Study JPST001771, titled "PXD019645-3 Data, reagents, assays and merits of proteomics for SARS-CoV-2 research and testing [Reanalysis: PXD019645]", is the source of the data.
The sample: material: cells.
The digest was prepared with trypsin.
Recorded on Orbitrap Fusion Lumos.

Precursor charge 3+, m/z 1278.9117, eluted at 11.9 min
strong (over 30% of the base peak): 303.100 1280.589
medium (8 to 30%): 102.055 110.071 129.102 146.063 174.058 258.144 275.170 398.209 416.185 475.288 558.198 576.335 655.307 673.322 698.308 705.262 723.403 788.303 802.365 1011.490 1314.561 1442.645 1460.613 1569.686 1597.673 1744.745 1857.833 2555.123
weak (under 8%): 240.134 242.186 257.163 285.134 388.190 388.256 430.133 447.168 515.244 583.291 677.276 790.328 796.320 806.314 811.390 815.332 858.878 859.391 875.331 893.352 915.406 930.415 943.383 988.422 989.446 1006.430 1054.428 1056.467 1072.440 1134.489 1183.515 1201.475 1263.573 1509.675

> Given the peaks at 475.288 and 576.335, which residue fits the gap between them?
A difference of 101.047 is observed; it matches threonine (T), residue mass 101.048.

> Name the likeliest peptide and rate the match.
[+42.0106]-MEIKEEGASEEGQHFLPTAQANDPGDC[+57.0215]QFTSIQK (almost certain)

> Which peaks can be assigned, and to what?
275.170 is y2 +QK, 388.256 is y3 +I, 475.288 is y4 +S, 576.335 is y5 +T, 723.403 is y6 +F, 1011.490 is y8 +C[+57.0215]Q, 1280.589 is y11 +PGD, 698.308 is y12^2 +D, 1509.675 is y13 +N, 989.446 is y18^2, 174.058 is b1 +[+42.0106]-M, 303.100 is b2 +E, 416.185 is b3 +I, 673.322 is b5 +KE, 802.365 is b6 +E, 859.391 is b7 +G, 930.415 is b8 +A, 1460.613 is b13, 1597.673 is b14 +H, 1744.745 is b15 +F, 1857.833 is b16 +L, 2555.123 is b23, 129.102 is y1-H2O, 257.163 is y2-H2O, 258.144 is y2-NH3, 1263.573 is y11-NH3, 655.307 is b5-H2O, 1314.561 is b12-H2O, 790.328 is b14-H2O^2, 146.063 is a1, 388.190 is a3, 1569.686 is a14, 242.186 is int(IK), 285.134 is int(HF), 558.198 is int(PGDC[+57.0215]Q), 705.262 is int(PGDC[+57.0215]QF), 102.055 is immonium E, 110.071 is immonium H

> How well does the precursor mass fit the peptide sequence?
-0.4 ppm, based on a calculated m/z of 1278.9122.

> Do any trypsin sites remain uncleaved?
Missed cleavage count: 1; located after K4.

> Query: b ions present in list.
b1, b2, b3, b5, b6, b7, b8, b13, b14, b15, b16 and b23.

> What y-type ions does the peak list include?
y2, y3, y4, y5, y6, y8, y11, y12, y13 and y18.